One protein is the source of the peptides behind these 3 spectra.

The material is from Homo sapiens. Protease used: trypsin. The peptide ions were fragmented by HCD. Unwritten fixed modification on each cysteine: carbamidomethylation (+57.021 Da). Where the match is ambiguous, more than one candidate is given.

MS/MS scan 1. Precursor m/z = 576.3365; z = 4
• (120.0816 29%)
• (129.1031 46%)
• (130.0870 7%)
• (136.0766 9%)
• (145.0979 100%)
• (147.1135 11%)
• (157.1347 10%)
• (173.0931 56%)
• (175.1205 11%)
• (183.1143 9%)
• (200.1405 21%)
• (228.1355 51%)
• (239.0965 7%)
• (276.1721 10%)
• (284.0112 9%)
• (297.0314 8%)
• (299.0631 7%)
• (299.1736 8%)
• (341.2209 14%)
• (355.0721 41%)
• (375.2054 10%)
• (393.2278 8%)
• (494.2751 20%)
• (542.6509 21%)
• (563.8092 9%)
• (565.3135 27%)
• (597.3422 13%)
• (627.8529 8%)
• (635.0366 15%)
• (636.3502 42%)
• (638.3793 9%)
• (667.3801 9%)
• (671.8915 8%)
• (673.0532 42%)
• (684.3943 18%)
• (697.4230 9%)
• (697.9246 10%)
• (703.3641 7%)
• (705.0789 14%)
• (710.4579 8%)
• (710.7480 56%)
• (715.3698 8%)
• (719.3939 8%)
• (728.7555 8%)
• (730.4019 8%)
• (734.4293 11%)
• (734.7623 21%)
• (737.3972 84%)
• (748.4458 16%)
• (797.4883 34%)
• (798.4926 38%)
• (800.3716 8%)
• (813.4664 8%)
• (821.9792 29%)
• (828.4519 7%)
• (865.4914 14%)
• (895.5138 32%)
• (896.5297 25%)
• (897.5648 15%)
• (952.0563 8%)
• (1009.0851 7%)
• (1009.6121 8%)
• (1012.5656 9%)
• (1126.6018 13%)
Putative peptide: TALNLFFKLKNFKTAATFAR [confident, 99%]
Identified fragments:
• (120.0816 29%) Imm-F
• (129.1031 46%) ?
• (130.0870 7%) ?
• (136.0766 9%) ?
• (145.0979 100%) a2
• (147.1135 11%) ?
• (157.1347 10%) ?
• (173.0931 56%) b2
• (175.1205 11%) y1
• (183.1143 9%) ?
• (200.1405 21%) internal-LN-CO
• (228.1355 51%) internal-LN
• (239.0965 7%) ?
• (276.1721 10%) internal-FK
• (284.0112 9%) ?
• (297.0314 8%) ?
• (299.0631 7%) ?
• (299.1736 8%) internal-ALN
• (341.2209 14%) internal-LNL
• (355.0721 41%) ?
• (375.2054 10%) internal-NLF
• (393.2278 8%) y3
• (494.2751 20%) y4
• (542.6509 21%) ?
• (563.8092 9%) y10^2
• (565.3135 27%) y5
• (597.3422 13%) y15^3
• (627.8529 8%) y11^2
• (635.0366 15%) y16^3
• (636.3502 42%) y6
• (638.3793 9%) ?
• (667.3801 9%) ?
• (671.8915 8%) ?
• (673.0532 42%) y17^3
• (684.3943 18%) y12^2
• (697.4230 9%) ?
• (697.9246 10%) ?
• (703.3641 7%) ?
• (705.0789 14%) ?
• (710.4579 8%) ?
• (710.7480 56%) y18^3
• (715.3698 8%) ?
• (719.3939 8%) y7-H2O
• (728.7555 8%) ?
• (730.4019 8%) ?
• (734.4293 11%) y19^3
• (734.7623 21%) y19^3 isotope
• (737.3972 84%) y7
• (748.4458 16%) y13^2
• (797.4883 34%) ?
• (798.4926 38%) ?
• (800.3716 8%) ?
• (813.4664 8%) y14-NH3^2
• (821.9792 29%) y14^2
• (828.4519 7%) ?
• (865.4914 14%) y8
• (895.5138 32%) y15^2
• (896.5297 25%) b16-NH3^2
• (897.5648 15%) ?
• (952.0563 8%) y16^2
• (1009.0851 7%) y17^2
• (1009.6121 8%) ?
• (1012.5656 9%) y9
• (1126.6018 13%) y10

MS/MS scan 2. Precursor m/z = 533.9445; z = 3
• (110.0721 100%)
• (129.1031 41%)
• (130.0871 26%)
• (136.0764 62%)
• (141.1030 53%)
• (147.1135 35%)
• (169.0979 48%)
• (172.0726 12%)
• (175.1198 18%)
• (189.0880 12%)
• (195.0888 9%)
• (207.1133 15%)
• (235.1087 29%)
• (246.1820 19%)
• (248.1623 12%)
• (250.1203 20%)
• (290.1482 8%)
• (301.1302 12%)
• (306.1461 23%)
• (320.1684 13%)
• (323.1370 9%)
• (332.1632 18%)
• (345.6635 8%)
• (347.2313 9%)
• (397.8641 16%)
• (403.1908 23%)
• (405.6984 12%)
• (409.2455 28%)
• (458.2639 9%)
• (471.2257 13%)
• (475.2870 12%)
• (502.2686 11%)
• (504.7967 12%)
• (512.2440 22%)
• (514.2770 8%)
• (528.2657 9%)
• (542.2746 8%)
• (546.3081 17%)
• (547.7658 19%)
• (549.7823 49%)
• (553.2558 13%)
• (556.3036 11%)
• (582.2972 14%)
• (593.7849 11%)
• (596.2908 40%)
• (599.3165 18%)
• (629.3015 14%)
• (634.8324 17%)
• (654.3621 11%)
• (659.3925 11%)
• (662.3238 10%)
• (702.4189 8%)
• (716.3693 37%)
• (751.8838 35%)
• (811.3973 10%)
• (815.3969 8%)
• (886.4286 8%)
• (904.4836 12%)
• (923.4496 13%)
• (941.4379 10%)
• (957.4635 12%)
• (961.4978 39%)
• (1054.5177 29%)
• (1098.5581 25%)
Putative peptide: PAYAVHGNMLHYVK [confident, 99%]
Identified fragments:
• (110.0721 100%) Imm-H
• (129.1031 41%) y1-H2O
• (130.0871 26%) y1-NH3
• (136.0764 62%) Imm-Y
• (141.1030 53%) a2
• (147.1135 35%) y1
• (169.0979 48%) b2
• (172.0726 12%) internal-GN
• (175.1198 18%) ?
• (189.0880 12%) ?
• (195.0888 9%) internal-HG
• (207.1133 15%) internal-AY-CO
• (235.1087 29%) internal-AY
• (246.1820 19%) y2
• (248.1623 12%) ?
• (250.1203 20%) ?
• (290.1482 8%) ?
• (301.1302 12%) internal-HY
• (306.1461 23%) internal-AYA
• (320.1684 13%) b6^2
• (323.1370 9%) ?
• (332.1632 18%) b3
• (345.6635 8%) ?
• (347.2313 9%) ?
• (397.8641 16%) ?
• (403.1908 23%) ?
• (405.6984 12%) b8^2
• (409.2455 28%) y3
• (458.2639 9%) ?
• (471.2257 13%) b9^2
• (475.2870 12%) ?
• (502.2686 11%) b5
• (504.7967 12%) ?
• (512.2440 22%) ?
• (514.2770 8%) ?
• (528.2657 9%) p-NH3^3
• (542.2746 8%) ?
• (546.3081 17%) y4
• (547.7658 19%) ?
• (549.7823 49%) y9^2
• (553.2558 13%) ?
• (556.3036 11%) ?
• (582.2972 14%) ?
• (593.7849 11%) ?
• (596.2908 40%) b11^2
• (599.3165 18%) y10^2
• (629.3015 14%) ?
• (634.8324 17%) y11^2
• (654.3621 11%) ?
• (659.3925 11%) y5
• (662.3238 10%) ?
• (702.4189 8%) ?
• (716.3693 37%) y12^2
• (751.8838 35%) y13^2
• (811.3973 10%) ?
• (815.3969 8%) ?
• (886.4286 8%) ?
• (904.4836 12%) y7
• (923.4496 13%) ?
• (941.4379 10%) b9
• (957.4635 12%) ?
• (961.4978 39%) y8
• (1054.5177 29%) b10
• (1098.5581 25%) y9

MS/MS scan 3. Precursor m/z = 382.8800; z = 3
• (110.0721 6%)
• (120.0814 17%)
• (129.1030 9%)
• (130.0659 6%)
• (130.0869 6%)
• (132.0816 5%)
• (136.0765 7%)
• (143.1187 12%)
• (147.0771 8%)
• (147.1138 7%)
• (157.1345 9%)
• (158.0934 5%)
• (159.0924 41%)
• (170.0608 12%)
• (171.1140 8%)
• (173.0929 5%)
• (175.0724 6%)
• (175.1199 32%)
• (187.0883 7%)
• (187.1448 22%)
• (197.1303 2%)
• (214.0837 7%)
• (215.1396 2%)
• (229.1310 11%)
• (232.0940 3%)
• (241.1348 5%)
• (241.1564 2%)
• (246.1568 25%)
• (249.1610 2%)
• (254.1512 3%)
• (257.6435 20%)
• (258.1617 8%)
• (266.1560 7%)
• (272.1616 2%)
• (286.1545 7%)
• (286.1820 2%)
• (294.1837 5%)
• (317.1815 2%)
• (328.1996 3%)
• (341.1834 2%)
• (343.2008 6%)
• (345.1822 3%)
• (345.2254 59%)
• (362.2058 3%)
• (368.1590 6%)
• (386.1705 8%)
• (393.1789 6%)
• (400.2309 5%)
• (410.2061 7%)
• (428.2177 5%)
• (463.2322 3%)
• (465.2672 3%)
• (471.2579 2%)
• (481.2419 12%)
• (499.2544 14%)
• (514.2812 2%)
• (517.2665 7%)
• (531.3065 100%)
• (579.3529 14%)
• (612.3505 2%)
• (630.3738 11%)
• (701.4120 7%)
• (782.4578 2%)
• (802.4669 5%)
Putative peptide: SSGLTAVWVAR [fairly confident, 90%]
Identified fragments:
• (110.0721 6%) ?
• (120.0814 17%) ?
• (129.1030 9%) ?
• (130.0659 6%) ?
• (130.0869 6%) ?
• (132.0816 5%) ?
• (136.0765 7%) ?
• (143.1187 12%) internal-GL-CO
• (147.0771 8%) a2
• (147.1138 7%) ?
• (157.1345 9%) ?
• (158.0934 5%) y1-NH3
• (159.0924 41%) Imm-W
• (170.0608 12%) ?
• (171.1140 8%) internal-GL
• (173.0929 5%) internal-TA
• (175.0724 6%) b2
• (175.1199 32%) y1
• (187.0883 7%) ?
• (187.1448 22%) internal-LT-CO
• (197.1303 2%) internal-LT-H2O
• (214.0837 7%) b3-H2O
• (215.1396 2%) internal-LT
• (229.1310 11%) y2-NH3
• (232.0940 3%) b3
• (241.1348 5%) ?
• (241.1564 2%) ?
• (246.1568 25%) y2
• (249.1610 2%) ?
• (254.1512 3%) internal-GLT-H2O
• (257.6435 20%) y4-NH3^2
• (258.1617 8%) internal-VW-CO
• (266.1560 7%) y4^2
• (272.1616 2%) internal-GLT
• (286.1545 7%) internal-VW
• (286.1820 2%) ?
• (294.1837 5%) ?
• (317.1815 2%) a4
• (328.1996 3%) y3-NH3
• (341.1834 2%) ?
• (343.2008 6%) internal-GLTA
• (345.1822 3%) b4
• (345.2254 59%) y3
• (362.2058 3%) ?
• (368.1590 6%) ?
• (386.1705 8%) ?
• (393.1789 6%) ?
• (400.2309 5%) ?
• (410.2061 7%) ?
• (428.2177 5%) b5-H2O
• (463.2322 3%) ?
• (465.2672 3%) ?
• (471.2579 2%) ?
• (481.2419 12%) ?
• (499.2544 14%) b6-H2O
• (514.2812 2%) y4-NH3
• (517.2665 7%) b6
• (531.3065 100%) y4
• (579.3529 14%) ?
• (612.3505 2%) ?
• (630.3738 11%) y5
• (701.4120 7%) y6
• (782.4578 2%) ?
• (802.4669 5%) y7

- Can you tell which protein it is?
  Coatomer subunit alpha (COPA, P53621).

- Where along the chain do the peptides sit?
  PAYAVHGNMLHYVK (324-337), SSGLTAVWVAR (413-423), TALNLFFKLKNFKTAATFAR (1107-1126).

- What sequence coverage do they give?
  4% of the protein: 45 of 1224 residues.